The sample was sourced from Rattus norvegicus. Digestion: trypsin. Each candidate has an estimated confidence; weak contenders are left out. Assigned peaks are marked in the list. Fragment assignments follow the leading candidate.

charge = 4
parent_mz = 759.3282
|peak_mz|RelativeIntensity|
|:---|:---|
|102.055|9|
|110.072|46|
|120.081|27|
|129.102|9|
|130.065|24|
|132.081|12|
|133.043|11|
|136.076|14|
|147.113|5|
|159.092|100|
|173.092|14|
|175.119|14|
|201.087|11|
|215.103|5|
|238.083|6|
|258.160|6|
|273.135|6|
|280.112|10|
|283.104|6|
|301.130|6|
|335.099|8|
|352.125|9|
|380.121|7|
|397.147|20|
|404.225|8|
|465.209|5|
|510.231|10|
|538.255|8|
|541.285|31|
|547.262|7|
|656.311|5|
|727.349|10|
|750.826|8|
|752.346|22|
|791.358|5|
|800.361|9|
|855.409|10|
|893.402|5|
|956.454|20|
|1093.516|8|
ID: not identified